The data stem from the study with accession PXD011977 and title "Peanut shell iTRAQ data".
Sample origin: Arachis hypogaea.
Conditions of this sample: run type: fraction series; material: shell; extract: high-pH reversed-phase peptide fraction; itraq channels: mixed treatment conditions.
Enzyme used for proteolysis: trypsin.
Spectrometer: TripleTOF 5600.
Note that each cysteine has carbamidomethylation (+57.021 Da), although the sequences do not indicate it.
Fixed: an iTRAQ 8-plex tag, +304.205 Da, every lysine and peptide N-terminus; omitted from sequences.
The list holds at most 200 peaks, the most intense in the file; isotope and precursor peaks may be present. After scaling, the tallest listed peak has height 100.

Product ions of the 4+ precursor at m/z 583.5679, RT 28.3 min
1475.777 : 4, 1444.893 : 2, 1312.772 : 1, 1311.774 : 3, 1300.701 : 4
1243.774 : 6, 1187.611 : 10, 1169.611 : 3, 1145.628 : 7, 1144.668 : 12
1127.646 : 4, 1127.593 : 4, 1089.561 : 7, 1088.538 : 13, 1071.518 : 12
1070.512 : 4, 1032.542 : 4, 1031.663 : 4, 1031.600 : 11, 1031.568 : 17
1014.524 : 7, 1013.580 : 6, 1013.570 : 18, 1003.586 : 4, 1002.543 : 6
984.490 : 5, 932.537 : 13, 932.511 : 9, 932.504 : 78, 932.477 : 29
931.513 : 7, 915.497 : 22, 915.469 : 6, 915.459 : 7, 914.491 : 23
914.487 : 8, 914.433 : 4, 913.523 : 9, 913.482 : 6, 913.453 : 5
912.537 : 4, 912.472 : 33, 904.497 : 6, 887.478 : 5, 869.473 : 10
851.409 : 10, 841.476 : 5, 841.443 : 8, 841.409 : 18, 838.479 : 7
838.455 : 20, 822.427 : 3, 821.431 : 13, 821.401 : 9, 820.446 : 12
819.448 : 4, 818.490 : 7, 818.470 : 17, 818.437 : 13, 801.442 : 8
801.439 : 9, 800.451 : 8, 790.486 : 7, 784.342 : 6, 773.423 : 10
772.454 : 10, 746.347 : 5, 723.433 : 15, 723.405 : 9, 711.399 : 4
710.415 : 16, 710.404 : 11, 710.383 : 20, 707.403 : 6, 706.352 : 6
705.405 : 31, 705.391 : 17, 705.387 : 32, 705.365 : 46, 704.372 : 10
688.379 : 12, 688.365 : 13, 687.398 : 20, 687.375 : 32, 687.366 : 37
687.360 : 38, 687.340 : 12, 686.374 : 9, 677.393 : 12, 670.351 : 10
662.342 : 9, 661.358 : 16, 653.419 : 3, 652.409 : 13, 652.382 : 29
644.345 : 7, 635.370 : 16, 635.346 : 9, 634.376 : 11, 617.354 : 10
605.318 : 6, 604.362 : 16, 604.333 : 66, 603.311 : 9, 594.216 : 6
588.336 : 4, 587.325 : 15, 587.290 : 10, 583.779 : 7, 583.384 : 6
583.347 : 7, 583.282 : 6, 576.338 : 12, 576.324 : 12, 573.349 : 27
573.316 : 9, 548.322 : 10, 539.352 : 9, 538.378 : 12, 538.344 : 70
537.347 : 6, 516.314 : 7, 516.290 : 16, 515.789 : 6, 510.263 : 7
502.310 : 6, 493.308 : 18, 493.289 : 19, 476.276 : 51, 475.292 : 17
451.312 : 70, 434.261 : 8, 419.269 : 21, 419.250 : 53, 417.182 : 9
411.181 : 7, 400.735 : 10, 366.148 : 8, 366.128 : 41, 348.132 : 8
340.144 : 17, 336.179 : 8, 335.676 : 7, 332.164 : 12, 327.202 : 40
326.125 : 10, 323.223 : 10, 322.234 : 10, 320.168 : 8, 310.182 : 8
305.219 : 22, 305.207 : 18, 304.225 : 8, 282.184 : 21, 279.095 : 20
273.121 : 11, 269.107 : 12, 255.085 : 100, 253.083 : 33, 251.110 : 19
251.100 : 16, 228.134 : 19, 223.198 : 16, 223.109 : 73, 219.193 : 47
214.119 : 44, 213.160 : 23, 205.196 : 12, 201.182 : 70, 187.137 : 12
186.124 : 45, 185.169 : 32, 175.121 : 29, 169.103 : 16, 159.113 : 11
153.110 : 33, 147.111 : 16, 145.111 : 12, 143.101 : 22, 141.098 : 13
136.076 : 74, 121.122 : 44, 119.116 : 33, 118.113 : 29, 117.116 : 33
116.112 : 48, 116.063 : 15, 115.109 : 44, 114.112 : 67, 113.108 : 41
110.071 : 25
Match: NGQTLNVLVSYDANSK (prob. 99%)
Modified residues: only the fixed ones
Molecular formula: C87[13C]14H167N27[15N]2O33
Calculated monoisotopic mass: 2330.2691 Da
Mass error: -11.4 ppm
Explained intensity: 39%
Backbone bonds with an ion: 14 of 15
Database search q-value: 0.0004
Observed mass: 2330.242 Da
Order not shown by the fragments: S10-Y11
Matched peaks:
reporter: 113.11
reporter: 114.11
reporter: 115.11
reporter: 116.11
reporter: 117.12
reporter: 118.11
reporter: 119.12
reporter: 121.12
Imm-Y: 136.08
int LNV: 327.20
int SYD: 366.13
b(1)+: 419.25
y(1)+: 451.31
b(2)+: 476.28
y(2)+: 538.34
y(2)+ iso1: 539.35
a(3)+: 576.34
b(3)+: 604.33
y(3)-H2O+: 634.38
y(3)-NH3+: 635.37
y(3)+: 652.38
b(4)-H2O+: 687.38
b(4)-H2O+ iso1: 688.38
b(4)+: 705.39
y(4)-H2O+: 705.41
y(4)+: 723.43
b(5)-H2O+: 800.45
b(5)-NH3+: 801.44
b(5)+: 818.47
y(5)-H2O+: 820.45
y(5)-NH3+: 821.43
y(5)-NH3+ iso1: 822.43
y(5)+: 838.46
b(6)-H2O+: 914.49
b(6)-NH3+: 915.47
b(6)-H2O+ iso1: 915.50
b(6)+: 932.50
y(6)-NH3+: 984.49
b(7)-H2O+: 1013.57
b(7)+: 1031.57
y(7)-NH3+: 1071.52
y(7)+: 1088.54
b(8)-NH3+: 1127.65
b(8)+: 1144.67
y(8)-H2O+: 1169.61
y(8)+: 1187.61
y(9)+: 1300.70